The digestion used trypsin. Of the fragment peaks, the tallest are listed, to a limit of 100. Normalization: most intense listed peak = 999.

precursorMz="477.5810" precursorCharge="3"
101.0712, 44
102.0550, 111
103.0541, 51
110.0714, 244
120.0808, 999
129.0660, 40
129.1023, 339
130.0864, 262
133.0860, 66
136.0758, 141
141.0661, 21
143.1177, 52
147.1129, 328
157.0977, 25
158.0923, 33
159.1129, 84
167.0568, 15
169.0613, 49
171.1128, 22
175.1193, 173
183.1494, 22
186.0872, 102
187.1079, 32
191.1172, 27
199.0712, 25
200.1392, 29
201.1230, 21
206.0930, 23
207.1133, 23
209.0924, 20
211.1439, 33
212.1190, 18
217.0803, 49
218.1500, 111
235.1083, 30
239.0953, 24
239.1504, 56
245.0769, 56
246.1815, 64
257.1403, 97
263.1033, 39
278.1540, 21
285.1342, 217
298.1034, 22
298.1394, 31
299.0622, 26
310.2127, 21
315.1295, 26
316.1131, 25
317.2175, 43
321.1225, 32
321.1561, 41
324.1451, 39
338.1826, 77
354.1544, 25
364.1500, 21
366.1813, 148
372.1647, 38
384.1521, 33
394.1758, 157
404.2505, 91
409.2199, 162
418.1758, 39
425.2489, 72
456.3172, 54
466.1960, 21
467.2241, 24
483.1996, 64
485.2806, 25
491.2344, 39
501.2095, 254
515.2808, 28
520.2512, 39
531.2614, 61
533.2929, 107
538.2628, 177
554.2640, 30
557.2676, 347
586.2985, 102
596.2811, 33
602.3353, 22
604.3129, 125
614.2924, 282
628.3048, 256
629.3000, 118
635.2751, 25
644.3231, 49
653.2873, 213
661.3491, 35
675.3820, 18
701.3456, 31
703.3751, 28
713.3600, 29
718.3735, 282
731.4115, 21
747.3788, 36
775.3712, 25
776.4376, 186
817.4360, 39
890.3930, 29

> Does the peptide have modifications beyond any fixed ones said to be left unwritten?
No, nothing to report.

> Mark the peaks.
101.0712 (imm(Q)), 102.0550 (imm(E)), 110.0714 (imm(H)), 120.0808 (imm(F)), 129.1023 (y(1)-H2O), 130.0864 (y(1)-NH3), 143.1177 (internal VA-CO), 147.1129 (y(1)), 157.0977 (internal VG), 158.0923 (internal GQ-CO), 159.1129 (y(3)++), 171.1128 (internal VA), 186.0872 (internal GQ), 187.1079 (internal SV), 199.0712 (internal SE-H2O), 200.1392 (y(2)-H2O), 201.1230 (y(2)-NH3), 207.1133 (internal FS-CO), 217.0803 (internal SE), 218.1500 (y(2)), 235.1083 (internal FS), 257.1403 (a(2)), 285.1342 (b(2)), 315.1295 (internal GQE), 317.2175 (y(3)), 354.1544 (b(3)-H2O), 364.1500 (internal FSE), 372.1647 (b(3)), 404.2505 (y(4)), 409.2199 (y(8)++), 483.1996 (b(4)-H2O), 501.2095 (b(4)), 515.2808 (y(5)-H2O), 533.2929 (y(5)), 586.2985 (a(5)), 596.2811 (b(5)-H2O), 614.2924 (b(5)), 644.3231 (y(6)-NH3), 661.3491 (y(6)), 701.3456 (y(7)-NH3), 713.3600 (b(6)), 718.3735 (y(7)), 817.4360 (y(8))

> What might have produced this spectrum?
1) HFSELVGQESVAK | 0.99
Likely co-fragmented peptide: VREGDAFDEAYR/3 at m/z 476.56, with 175.1193 (y(1)), 338.1826 (y(2)), 538.2628 (y(4)), 557.2676 (b(5)), 628.3048 (b(6)), 653.2873 (y(5)), 775.3712 (b(7)), 890.3930 (b(8))